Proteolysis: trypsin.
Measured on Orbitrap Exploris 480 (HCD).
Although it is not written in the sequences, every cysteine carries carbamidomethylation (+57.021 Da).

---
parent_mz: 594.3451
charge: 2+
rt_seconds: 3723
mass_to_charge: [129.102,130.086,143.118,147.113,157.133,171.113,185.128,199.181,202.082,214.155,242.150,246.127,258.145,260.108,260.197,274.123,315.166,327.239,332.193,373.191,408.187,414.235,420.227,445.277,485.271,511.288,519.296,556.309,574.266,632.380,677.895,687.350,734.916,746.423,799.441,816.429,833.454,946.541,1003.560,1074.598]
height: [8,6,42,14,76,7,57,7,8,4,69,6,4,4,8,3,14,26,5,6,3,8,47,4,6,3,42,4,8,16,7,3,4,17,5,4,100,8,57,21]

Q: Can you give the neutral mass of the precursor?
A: Using (m/z − 1.00728) × 2, the mass is 1186.676 Da.

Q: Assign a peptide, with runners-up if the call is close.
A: LAGISNIVCIK
ID confidence: 0.99

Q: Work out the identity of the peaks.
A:
y1+	147.113
y2+	260.197
y3+	420.227
y4+	519.296
y5+	632.380
y6+	746.423
y7+	833.454
y8+	946.541
y9+	1003.560
y10+	1074.598
b2+	185.128
b3+	242.150
b6+	556.309
y1-H2O+	129.102
y1-NH3+	130.086
y7-NH3+	816.429
a2+	157.133
a3+	214.155
internal-GI-CO	143.118
internal-GI	171.113
internal-SN	202.082
internal-CI-CO	246.127
internal-GIS	258.145
internal-VC	260.108
internal-CI	274.123
internal-ISN	315.166
internal-IVC	373.191
internal-SNIV	414.235

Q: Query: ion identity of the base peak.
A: That's y7+ at m/z 833.454, in other words the last 7 residues (SNIVCIK), charge 1+.

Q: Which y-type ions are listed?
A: y1, y2, y3, y4, y5, y6, y7, y8, y9 and y10.